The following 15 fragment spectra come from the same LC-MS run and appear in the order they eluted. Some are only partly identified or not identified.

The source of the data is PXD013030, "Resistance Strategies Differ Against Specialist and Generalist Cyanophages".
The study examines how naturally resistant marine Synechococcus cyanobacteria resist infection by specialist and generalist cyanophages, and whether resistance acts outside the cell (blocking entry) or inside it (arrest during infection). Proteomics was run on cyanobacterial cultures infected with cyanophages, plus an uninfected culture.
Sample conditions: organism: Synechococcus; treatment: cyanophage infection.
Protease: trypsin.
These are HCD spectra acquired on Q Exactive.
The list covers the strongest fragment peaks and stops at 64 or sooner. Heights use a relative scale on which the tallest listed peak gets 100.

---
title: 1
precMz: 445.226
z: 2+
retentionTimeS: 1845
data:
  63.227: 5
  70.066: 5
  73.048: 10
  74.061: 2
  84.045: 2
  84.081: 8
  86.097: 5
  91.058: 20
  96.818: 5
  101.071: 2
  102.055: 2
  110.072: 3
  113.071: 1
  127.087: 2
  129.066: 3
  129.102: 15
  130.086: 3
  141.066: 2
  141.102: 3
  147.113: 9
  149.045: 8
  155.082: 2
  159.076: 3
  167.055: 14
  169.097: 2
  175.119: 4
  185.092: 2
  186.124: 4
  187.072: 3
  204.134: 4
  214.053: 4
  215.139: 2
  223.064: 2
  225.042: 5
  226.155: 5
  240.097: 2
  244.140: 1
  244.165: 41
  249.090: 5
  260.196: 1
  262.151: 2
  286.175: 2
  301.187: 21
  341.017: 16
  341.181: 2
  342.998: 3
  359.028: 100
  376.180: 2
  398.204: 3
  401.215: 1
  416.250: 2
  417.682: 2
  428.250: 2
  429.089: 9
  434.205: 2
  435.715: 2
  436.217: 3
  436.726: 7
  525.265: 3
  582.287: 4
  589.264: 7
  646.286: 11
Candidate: (cam)-TM(ox)KPDPK, long shot or TM(ox)K(cam)PDPK, long shot
Fragment matches under the best match:
y2 244.17
y1-H2O 129.10
b5 646.29
y1 147.11
Imm-K-NH3 84.08
y2-H2O 226.16
Imm-P 70.07
b5-CH4SO 582.29
y1-NH3 130.09
b1 159.08
p-H2O++ 436.22
y3-H2O 341.18
b3 434.21
Imm-T 74.06

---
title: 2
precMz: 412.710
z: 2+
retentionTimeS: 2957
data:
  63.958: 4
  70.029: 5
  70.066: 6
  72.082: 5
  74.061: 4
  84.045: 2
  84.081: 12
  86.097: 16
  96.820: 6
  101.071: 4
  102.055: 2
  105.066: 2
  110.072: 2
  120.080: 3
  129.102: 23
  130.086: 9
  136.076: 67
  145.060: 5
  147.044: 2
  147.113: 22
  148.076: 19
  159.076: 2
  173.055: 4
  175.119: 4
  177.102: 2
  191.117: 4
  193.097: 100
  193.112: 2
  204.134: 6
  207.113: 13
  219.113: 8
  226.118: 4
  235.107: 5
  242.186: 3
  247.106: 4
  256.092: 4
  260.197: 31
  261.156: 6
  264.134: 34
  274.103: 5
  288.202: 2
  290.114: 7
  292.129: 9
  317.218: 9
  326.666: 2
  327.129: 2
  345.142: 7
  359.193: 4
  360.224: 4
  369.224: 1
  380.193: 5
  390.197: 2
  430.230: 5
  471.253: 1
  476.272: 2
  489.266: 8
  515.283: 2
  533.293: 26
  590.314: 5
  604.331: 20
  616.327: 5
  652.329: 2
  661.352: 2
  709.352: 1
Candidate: (cam)-YAGTDIK, likely
Fragment matches:
a1 193.10
Imm-Y 136.08
a2 264.13
y2 260.20
y5 533.29
y1-H2O 129.10
y1 147.11
y6 604.33
Imm-L/I 86.10
Imm-K-NH3 84.08
y1-NH3 130.09
b2 292.13
int. AGTD 345.14
int. GTD 274.10
Imm-T 74.06
int. GTD-H2O 256.09
y2-H2O 242.19
int. GT 159.08
y5-H2O 515.28
y4 476.27

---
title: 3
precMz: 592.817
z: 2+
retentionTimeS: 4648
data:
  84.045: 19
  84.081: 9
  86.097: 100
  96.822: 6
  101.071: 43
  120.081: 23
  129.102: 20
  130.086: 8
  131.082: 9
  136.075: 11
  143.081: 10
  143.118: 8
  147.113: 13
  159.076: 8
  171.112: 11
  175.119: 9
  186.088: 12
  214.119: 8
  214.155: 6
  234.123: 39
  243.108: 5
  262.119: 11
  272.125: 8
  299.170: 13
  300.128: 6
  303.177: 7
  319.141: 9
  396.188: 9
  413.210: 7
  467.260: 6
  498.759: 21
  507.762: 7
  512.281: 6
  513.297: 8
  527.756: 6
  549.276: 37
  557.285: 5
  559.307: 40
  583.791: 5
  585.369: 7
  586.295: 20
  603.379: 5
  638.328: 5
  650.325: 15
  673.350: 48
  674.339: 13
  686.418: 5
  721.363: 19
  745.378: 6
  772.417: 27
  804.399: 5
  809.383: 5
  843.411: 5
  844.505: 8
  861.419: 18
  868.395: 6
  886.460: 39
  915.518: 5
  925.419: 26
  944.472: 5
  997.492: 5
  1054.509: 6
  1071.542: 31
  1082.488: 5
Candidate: IGQNVNPS(fo)SIK, toss-up or IGQNVNPSS(fo)IK, toss-up
Fragment matches under the best match:
Imm-L/I 86.10
y6 673.35
Imm-Q 101.07
y5 559.31
y8 886.46
y10 1071.54
y7 772.42
y9-H2O++ 498.76
y1-H2O 129.10
Imm-Q-NH3 84.05
y1 147.11
b3 299.17
int. GQ 186.09
b2 171.11
Imm-K-NH3 84.08
b4-NH3 396.19
y1-NH3 130.09
a2 143.12
int. NV 214.12
b4 413.21
y9++ 507.76
y10-NH3 1054.51
int. GQN 300.13
b5 512.28
y10-NH3++ 527.76
y9-NH3 997.49
int. QN 243.11

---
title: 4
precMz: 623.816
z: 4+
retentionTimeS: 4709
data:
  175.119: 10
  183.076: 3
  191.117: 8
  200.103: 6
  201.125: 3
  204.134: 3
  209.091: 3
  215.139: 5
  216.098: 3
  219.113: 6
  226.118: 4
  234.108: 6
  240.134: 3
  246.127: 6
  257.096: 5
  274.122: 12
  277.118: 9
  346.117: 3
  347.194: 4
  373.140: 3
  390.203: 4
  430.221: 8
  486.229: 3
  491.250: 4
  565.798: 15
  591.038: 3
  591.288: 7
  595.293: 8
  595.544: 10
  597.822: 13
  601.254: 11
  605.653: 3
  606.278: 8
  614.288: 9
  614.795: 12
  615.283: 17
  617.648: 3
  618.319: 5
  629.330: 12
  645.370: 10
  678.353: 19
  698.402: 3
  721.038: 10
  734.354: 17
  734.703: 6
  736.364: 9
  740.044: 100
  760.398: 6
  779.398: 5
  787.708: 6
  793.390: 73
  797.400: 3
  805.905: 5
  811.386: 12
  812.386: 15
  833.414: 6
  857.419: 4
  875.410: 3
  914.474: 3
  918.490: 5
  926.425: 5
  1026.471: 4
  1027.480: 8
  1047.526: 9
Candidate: IC(cam)GQFATRPHEPNREPGQGALR via the M+1 peak, very likely
Theoretical neutral mass: 2490.2299 Da
Fragment matches:
y20+++ 740.04
y21+++ 793.39
y18+++ 678.35
y11++ 597.82
b2 274.12
y17+++ 629.33
y1 175.12
y19+++ 721.04
y21++++ isotope 595.54
y21++++ 595.29
b5 606.28
int. FA-CO 191.12
a2 246.13
int. FA 219.11
y14++ 779.40
y16+++ 605.65
int. C(cam)GQ 346.12
y7 698.40

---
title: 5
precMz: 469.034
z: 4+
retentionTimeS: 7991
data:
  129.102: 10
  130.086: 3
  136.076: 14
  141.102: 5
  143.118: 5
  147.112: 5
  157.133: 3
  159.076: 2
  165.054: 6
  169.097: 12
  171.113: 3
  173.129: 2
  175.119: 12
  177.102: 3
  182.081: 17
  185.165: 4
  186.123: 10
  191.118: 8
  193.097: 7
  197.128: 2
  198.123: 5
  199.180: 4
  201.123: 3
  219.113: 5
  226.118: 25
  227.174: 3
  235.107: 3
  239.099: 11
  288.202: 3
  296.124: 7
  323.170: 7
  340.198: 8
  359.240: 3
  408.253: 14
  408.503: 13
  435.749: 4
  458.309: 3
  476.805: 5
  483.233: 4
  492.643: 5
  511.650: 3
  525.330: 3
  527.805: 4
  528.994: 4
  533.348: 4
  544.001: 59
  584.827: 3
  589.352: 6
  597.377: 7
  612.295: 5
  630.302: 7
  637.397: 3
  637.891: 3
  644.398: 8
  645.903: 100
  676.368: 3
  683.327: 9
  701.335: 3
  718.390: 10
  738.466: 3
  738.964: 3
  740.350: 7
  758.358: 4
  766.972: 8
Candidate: GSVPGK(cam)PGALLNIRPALR, very likely
Theoretical neutral mass: 1872.1057 Da
Fragment matches:
y12++ 645.90
y15+++ 544.00
b3-H2O 226.12
y15++++ 408.25
y15++++ isotope 408.50
int. PA 169.10
y1 175.12
int. PGK(cam) 340.20
y14++ 766.97
y11++ 597.38
b4-H2O 323.17
int. PA-CO 141.10
y8++ 476.81
y13+++ 492.64
int. LL-CO 199.18
y9++ 533.35
int. LL 227.17
y13++ isotope 738.96
y2 288.20
y3 359.24
y13++ 738.47
y14+++ 511.65
int. VP 197.13

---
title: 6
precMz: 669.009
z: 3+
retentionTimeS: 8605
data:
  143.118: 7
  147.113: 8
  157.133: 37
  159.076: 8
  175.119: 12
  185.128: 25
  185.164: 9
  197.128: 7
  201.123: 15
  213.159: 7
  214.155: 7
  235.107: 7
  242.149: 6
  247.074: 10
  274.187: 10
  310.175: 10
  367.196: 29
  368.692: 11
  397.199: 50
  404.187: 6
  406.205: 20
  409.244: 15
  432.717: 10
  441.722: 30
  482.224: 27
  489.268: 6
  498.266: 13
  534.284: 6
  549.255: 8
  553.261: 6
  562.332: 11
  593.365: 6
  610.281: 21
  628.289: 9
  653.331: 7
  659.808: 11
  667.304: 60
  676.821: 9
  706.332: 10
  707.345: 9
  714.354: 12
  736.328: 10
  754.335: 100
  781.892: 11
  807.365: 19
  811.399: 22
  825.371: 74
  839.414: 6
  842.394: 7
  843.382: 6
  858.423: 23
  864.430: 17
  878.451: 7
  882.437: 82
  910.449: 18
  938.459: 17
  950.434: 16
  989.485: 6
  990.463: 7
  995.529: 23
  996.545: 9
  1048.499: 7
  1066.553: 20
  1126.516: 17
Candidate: ALPPLTPM(ox)TGALASGGAN(deam)GYK via the M+1 peak, toss-up
Fragment matches:
y8 754.34
y9 825.37
y7 667.30
a2 157.13
y3 367.20
y4 482.22
b2 185.13
b10 995.53
y6 610.28
b11 1066.55
y9-H2O 807.37
y19++ 910.45
y10 938.46
int. PPLT 409.24
y8-H2O 736.33
y15++ 706.33
y2 310.18
y1 147.11
int. TG 159.08
y12-H2O 1048.50
y19-CH4SO++ 878.45
int. PPLTPM(ox) 653.33
int. GAL 242.15
b6 593.37
y9-H2O++ 404.19
y5 553.26

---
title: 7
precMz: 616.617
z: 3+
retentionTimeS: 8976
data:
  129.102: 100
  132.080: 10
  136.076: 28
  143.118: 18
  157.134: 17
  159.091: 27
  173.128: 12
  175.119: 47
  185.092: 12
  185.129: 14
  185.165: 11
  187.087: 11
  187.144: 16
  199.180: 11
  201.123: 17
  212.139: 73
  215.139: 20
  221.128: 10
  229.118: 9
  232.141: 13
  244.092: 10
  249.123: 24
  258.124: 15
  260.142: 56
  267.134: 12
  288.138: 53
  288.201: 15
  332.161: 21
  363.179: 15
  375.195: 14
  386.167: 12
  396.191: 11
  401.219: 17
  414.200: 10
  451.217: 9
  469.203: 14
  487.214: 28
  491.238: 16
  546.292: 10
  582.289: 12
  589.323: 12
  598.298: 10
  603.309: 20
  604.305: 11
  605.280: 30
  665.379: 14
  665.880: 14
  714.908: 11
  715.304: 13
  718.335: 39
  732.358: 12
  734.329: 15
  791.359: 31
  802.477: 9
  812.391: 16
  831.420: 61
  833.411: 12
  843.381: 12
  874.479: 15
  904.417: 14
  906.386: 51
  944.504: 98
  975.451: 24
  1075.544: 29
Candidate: (cam)-VNDTLDQVDWNQMGR, likely
Fragment matches:
a1 129.10
y7 906.39
y1 175.12
y6 791.36
y5 605.28
b4 487.21
Imm-W 159.09
y4 491.24
y3 363.18
b4-H2O 469.20
y2 232.14
b5-H2O 582.29
b7 843.38
b3 386.17

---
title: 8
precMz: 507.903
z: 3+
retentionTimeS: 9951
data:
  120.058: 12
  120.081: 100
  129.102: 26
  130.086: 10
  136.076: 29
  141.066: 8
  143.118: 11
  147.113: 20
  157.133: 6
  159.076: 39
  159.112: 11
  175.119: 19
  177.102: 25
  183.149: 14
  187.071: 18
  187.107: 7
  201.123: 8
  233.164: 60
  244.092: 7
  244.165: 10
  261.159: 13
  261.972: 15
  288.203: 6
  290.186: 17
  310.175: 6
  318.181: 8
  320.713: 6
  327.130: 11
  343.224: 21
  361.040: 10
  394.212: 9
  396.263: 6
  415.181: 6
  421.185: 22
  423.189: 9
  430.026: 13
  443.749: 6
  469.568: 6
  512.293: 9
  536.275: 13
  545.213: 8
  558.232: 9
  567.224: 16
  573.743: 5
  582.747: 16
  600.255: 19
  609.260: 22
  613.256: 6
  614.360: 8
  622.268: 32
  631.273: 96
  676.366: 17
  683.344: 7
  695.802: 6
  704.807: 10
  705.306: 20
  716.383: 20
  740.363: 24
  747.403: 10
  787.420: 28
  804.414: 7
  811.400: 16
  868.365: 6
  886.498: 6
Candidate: IFPGGDTEFLYPK with a calcium ion in place of two protons (+37.947 Da); the site is not settled, toss-up
Fragment matches:
Imm-F 120.08
y11++ 631.27
a2 233.16
y11-H2O++ 622.27
Imm-Y 136.08
y1-H2O 129.10
y11+++ 421.19
y1 147.11
y10++ 582.75
b2 261.16
int. PGGD 327.13
y2 244.17
y12++ 704.81
y1-NH3 130.09
y12-H2O++ 695.80
y10-H2O++ 573.74

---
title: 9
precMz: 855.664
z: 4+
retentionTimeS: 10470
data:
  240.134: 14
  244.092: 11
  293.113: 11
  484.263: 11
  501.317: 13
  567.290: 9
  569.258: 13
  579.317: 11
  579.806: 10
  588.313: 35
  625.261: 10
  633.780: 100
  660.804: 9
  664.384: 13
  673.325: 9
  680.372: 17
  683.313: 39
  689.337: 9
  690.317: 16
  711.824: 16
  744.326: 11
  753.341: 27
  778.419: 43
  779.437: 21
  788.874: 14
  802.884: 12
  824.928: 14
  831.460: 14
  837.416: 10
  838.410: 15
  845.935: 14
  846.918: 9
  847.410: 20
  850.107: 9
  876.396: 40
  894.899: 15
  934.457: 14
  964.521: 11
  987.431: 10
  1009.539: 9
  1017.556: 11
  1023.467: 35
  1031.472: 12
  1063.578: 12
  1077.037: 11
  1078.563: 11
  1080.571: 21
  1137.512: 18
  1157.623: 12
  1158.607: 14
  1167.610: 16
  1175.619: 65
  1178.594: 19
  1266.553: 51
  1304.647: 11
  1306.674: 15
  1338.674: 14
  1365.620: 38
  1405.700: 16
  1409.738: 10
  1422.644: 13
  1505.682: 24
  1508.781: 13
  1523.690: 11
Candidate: AAEYM(ox)THAPNASIN(deam)SVGGIITEPNSVNYVNLR, toss-up or AAEYM(ox)THAPN(deam)ASINSVGGIITEPNSVNYVNLR, long shot
Fragment matches under the best match:
y10 1175.62
y6 778.42
y10++ 588.31
y20++ 1080.57
y12 1405.70
b18++ 894.90
y10-NH3 1158.61
y5 664.38
y4 501.32
y10-H2O 1157.62
y8 964.52
y11 1304.65
y9 1078.56
y10-NH3++ 579.81

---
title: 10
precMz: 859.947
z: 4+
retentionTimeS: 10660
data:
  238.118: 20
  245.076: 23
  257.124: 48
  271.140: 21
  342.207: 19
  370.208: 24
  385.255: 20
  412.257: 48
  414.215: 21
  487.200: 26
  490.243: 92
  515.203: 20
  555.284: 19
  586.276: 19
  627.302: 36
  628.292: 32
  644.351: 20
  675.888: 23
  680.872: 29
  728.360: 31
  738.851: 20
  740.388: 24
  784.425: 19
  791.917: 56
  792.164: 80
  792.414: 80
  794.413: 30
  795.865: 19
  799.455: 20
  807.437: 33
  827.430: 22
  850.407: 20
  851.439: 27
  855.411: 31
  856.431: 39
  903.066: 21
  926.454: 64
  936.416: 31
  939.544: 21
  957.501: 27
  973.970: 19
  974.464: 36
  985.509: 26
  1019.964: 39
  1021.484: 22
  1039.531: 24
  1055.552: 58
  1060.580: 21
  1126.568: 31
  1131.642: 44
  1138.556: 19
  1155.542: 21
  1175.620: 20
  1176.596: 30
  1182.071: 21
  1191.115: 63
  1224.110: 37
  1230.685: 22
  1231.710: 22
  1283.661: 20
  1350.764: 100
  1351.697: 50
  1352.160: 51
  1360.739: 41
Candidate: unassigned

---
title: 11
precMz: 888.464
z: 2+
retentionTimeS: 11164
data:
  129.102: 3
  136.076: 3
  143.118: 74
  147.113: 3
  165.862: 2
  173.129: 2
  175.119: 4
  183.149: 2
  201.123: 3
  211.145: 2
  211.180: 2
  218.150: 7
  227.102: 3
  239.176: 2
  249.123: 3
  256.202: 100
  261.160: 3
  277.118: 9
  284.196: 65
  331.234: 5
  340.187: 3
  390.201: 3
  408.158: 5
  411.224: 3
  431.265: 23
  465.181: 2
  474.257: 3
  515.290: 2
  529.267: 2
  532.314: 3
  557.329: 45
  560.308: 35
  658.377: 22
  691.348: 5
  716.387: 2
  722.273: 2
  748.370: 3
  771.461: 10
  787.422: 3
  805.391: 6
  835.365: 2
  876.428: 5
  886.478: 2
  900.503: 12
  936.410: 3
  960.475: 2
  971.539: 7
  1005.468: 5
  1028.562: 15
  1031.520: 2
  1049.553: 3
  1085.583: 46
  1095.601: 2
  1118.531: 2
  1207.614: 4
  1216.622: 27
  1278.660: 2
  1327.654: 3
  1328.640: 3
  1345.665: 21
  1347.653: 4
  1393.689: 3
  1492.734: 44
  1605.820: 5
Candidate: (cam)-ILFEMGGAEITPEIAK, very likely
Theoretical neutral mass: 1774.9175 Da
Fragment matches:
a2 256.20
a1 143.12
b2 284.20
y11 1085.58
y5 557.33
y14 1492.73
b4 560.31
y12 1216.62
b3 431.27
y6 658.38
y13 1345.67
y10 1028.56
y8 900.50
y7 771.46
int. FE 277.12
y9 971.54
y2 218.15
b7 805.39
int. FEM 408.16
b8 876.43
y3 331.23
b9 1005.47
y15 1605.82
b5 691.35
int. LFE 390.20
y1 147.11
int. PEIA 411.22
int. PEI 340.19
b6 748.37
int. LF 261.16
int. FE-CO 249.12
y13-H2O 1327.65
y1-H2O 129.10
y2-NH3 201.12
int. PE 227.10
a4 532.31
y13-NH3 1328.64
int. FEMG 465.18

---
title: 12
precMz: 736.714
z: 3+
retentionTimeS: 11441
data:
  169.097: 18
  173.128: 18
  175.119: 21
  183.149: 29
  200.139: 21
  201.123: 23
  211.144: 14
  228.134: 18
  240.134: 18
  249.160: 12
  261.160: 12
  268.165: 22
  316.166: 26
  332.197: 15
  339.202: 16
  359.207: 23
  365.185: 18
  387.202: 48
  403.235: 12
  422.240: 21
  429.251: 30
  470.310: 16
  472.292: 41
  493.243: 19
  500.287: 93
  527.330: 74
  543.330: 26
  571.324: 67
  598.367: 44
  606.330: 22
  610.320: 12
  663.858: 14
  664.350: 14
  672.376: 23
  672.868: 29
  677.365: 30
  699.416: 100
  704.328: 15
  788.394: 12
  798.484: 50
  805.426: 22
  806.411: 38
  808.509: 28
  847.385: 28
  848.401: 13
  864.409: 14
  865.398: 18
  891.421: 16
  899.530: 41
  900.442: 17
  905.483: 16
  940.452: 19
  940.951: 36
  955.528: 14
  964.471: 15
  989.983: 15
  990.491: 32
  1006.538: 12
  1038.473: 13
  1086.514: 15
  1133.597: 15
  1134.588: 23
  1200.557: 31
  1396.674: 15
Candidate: ETYNSLGVPIGATVQ(deam)AIQAM(ox)K, very likely
Theoretical neutral mass: 2207.1144 Da
Fragment matches:
y7 806.41
y6 677.37
y4-CH4SO 429.25
y13++ 672.87
b8-NH3 847.39
y11 1134.59
y5 606.33
y4 493.24
y3 365.19
y8 905.48
y13-H2O++ 663.86
y13-NH3++ 664.35
b8 864.41
y9 1006.54

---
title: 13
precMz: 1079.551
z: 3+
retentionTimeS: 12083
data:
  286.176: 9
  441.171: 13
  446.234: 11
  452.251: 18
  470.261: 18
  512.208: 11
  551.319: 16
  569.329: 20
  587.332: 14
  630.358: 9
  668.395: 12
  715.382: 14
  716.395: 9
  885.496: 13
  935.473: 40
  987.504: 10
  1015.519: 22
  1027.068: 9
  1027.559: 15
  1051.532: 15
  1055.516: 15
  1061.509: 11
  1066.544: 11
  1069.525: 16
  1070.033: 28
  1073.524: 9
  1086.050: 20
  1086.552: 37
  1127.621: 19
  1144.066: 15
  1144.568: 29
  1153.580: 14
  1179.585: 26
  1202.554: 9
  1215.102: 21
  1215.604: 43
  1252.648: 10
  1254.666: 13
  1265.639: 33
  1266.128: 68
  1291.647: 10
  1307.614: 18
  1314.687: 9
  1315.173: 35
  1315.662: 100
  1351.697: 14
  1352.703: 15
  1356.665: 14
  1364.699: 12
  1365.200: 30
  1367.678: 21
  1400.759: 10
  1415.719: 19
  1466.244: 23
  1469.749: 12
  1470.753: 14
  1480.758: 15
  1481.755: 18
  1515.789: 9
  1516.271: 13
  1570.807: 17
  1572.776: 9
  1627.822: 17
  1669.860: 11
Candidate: SVVTTVVTAADAAGRFPSQNDLEAVQGNIQR + a sodium ion in place of a proton (+21.982 Da) (site open), toss-up
Fragment matches:
y20++ isotope 1086.55
b14 1265.64
b6-H2O 569.33
y20++ 1086.05
y10 1127.62
b5-H2O 470.26
b21++ 1055.52
b6 587.33
y6 715.38
y8 885.50
b7-H2O 668.40
b11 1066.54
b3 286.18

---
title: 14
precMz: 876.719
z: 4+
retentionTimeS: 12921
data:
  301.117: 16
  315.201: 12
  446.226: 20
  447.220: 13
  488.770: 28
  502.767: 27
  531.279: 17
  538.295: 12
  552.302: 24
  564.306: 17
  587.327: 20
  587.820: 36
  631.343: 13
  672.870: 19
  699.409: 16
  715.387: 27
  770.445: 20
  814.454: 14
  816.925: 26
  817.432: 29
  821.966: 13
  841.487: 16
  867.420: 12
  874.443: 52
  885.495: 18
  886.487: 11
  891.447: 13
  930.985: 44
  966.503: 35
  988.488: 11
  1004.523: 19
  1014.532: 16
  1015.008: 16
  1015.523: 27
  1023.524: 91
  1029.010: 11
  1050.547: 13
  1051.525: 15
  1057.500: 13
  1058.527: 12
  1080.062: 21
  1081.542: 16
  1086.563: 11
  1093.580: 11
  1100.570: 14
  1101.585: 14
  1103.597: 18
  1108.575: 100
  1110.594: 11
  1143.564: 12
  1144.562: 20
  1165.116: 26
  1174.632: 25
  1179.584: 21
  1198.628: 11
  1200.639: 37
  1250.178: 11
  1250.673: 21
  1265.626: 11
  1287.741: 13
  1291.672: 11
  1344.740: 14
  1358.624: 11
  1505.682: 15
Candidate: LAQQGQHQIVALGINALDANRPLPEELQYFR via the M+1 peak, very likely
Theoretical neutral mass: 3501.8481 Da
Fragment matches:
y19++ 1108.58
y17++ 1023.52
y14++ 874.44
y15++ 930.99
y21++ 1200.64
b11++ 587.82
y16++ 966.50
y13++ isotope 817.43
b9++ 502.77
y11-H2O++ 715.39
y20++ 1165.12
y13++ 816.93
b11 1174.63
b10++ 552.30
y18++ 1080.06
y22++ isotope 1250.67
b8++ 446.23
b13++ 672.87
b9 1004.52
b10 1103.60
int. DAN 301.12
y17-NH3++ 1015.01
y17-H2O++ 1014.53
y8 1081.54
b13 1344.74
b8 891.45
b16++ 821.97
y10 1291.67
b10-NH3 1086.56
y22++ 1250.18

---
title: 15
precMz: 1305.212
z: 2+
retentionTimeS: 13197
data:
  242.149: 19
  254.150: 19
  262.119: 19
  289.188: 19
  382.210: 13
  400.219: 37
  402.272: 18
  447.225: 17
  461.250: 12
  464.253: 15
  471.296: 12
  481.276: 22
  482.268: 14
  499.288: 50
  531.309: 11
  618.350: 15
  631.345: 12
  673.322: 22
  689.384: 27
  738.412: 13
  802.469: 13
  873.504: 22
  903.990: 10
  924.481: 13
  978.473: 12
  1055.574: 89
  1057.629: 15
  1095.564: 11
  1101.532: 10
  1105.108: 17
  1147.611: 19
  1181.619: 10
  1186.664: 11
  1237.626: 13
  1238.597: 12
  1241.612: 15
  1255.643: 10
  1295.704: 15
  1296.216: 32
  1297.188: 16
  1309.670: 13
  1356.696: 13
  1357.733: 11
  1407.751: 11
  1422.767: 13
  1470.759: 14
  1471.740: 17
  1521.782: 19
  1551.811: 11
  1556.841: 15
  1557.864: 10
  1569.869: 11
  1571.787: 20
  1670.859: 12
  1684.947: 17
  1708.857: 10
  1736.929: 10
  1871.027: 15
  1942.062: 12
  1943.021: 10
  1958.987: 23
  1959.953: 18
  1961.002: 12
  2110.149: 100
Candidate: GTIQVPAAADKEQLEALALASEIAAK via the M+1 peak, near certain
Theoretical neutral mass: 2607.4119 Da
Fragment matches:
y21 2110.15
y21++ 1055.57
b5 499.29
b4 400.22
p-NH3++ 1296.22
y7 689.38
b5-H2O 481.28
y9 873.50
y3 289.19
int. IQ 242.15
b3-H2O 254.15
y4 402.27
y16 1684.95
y22++ 1105.11
y15 1556.84
p-H2O++ 1295.70
y6 618.35
y11 1057.63
y18 1871.03
b5-NH3 482.27
b14 1422.77
b8 738.41
y8 802.47
b10 924.48
b13 1309.67
b4-H2O 382.21
y19 1942.06
a5 471.30
b15 1551.81
b22-NH3++ 1095.56
y12 1186.66
y5 531.31
b18++ 903.99
b12 1181.62